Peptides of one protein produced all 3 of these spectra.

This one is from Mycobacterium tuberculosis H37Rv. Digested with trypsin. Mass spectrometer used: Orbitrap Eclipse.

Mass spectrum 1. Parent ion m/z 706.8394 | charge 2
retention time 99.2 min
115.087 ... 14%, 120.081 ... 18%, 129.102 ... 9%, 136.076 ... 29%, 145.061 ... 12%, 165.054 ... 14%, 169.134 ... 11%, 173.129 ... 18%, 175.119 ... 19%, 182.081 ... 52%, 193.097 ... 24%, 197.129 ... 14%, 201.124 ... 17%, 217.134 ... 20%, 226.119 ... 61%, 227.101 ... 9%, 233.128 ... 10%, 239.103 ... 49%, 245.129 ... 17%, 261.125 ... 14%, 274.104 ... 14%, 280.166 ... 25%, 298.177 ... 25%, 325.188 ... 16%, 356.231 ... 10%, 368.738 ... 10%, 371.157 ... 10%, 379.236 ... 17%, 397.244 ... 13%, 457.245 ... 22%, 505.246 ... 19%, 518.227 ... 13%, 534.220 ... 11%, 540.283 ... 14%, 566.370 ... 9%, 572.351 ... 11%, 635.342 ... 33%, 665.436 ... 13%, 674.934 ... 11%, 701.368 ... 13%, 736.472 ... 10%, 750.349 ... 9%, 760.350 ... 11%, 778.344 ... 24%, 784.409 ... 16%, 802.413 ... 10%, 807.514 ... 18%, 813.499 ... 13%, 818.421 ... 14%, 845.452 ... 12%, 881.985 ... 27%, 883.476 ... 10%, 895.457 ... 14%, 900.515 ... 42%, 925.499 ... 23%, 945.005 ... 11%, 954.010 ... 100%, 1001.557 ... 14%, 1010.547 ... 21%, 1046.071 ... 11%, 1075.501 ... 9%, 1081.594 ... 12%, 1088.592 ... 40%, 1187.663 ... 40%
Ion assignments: y1+ +Y (182.08), y2+ +G (239.10), y6+ (635.34), y8+ +PY (895.46), b2+ +SG (145.06), b3+ +E (274.10), b4+ +P (371.16), b5+ +F (518.23), b7+ +PY (778.34), b10+ +PVT (1075.50), a7+ (750.35), internal PVT-H2O (280.17), internal PVT (298.18), internal PVTV (397.24), internal PYPV (457.25), internal PFPY (505.25), internal PFPYPV (701.37), imm. F (120.08), imm. Y (136.08)
Sequence: SGEPFPYPVTVGY, 99%

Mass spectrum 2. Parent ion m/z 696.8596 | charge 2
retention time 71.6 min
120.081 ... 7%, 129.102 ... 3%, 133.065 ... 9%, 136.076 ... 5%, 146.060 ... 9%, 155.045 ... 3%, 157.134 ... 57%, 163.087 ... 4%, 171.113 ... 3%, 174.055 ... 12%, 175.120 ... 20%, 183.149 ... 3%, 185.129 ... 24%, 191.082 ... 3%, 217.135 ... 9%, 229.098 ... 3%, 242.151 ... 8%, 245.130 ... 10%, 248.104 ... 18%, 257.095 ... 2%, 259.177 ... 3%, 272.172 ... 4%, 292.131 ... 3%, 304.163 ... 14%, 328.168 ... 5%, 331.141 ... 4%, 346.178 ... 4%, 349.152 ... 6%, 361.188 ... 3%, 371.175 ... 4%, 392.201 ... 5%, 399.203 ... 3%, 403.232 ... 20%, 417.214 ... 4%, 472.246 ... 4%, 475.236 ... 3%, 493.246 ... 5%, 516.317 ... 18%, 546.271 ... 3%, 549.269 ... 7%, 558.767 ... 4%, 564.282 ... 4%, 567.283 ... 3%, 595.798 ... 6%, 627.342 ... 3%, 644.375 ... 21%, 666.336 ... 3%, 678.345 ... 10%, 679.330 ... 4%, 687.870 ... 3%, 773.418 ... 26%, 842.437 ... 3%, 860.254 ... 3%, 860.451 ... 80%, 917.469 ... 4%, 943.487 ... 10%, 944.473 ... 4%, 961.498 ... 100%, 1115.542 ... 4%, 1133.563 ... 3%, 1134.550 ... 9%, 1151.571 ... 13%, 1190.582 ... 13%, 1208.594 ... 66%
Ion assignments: y1+ +R (175.12), y2+ +E (304.16), y3+ +V (403.23), y4+ +I (516.32), y5+ +Q (644.38), y6+ +E (773.42), y7+ +S (860.45), y8+ +T (961.50), y9+ +W[+3.9949] (1151.57), y10+ +G (1208.59), b2+ +AL (185.13), b3+ +G (242.15), y5-NH3+ (627.34), y7-H2O+ (842.44), y8-H2O+ (943.49), y8-NH3+ (944.47), y8-H2O++ (472.25), y9-H2O+ (1133.56), y9-NH3+ (1134.55), y9-H2O++ (567.28), y10-H2O+ (1190.58), y10-H2O++ (595.80), a2+ (157.13), internal LG (171.11), internal GW[+3.9949] (248.10), internal W[+3.9949]T (292.13), internal GW[+3.9949]T-H2O (331.14), internal GW[+3.9949]T (349.15), internal LGW[+3.9949] (361.19)
Sequence: ALGW[+3.9949]TSEQIVER, 90%

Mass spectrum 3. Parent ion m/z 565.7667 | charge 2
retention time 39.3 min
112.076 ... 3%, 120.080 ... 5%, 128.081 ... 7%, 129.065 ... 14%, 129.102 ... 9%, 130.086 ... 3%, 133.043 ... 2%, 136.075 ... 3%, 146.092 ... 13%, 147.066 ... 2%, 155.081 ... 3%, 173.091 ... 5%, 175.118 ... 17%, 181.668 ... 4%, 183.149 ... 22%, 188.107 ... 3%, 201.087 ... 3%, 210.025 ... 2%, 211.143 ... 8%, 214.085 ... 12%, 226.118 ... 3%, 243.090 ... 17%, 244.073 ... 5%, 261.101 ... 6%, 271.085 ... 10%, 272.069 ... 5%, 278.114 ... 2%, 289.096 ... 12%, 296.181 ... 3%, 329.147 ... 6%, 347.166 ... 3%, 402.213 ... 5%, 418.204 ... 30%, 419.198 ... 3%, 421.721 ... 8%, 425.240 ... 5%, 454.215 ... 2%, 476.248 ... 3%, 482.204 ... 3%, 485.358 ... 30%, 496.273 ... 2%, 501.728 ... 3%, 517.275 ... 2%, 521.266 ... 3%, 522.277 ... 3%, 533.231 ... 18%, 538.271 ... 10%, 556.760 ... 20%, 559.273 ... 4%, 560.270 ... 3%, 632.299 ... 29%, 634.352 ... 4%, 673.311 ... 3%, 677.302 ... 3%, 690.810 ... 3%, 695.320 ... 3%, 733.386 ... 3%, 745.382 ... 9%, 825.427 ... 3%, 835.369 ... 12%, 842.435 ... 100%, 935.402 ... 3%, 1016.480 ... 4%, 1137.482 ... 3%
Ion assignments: y1+ +R (175.12), y3+ +GD (347.17), y4+ +A (418.20), y5+ +D (533.23), y6+ +V (632.30), y7+ +I (745.38), y8+ +P (842.44), y8++ (421.72), b2+ +QC[+57.0215] (289.10), b2-H2O+ (271.09), b2-NH3+ (272.07), b4-NH3+ (482.20), b6-H2O+ (695.32), a2+ (261.10), p-H2O++ (556.76), internal AG (129.07), internal PI-CO (183.15), internal PI (211.14), internal PIVD (425.24), internal PIVDA (496.27), imm. C(cam) (133.04)
Sequence: QC[+57.0215]PIVDAGDR, 99%

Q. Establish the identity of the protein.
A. DNA-directed RNA polymerase subunit beta (rpoB, P9WGY9).

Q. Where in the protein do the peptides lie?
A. ALGWTSEQIVER (240-251), QCPIVDAGDR (686-695), SGEPFPYPVTVGY (1015-1027).

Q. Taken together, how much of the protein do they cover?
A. Sequence coverage: 35/1178 residues, 3%.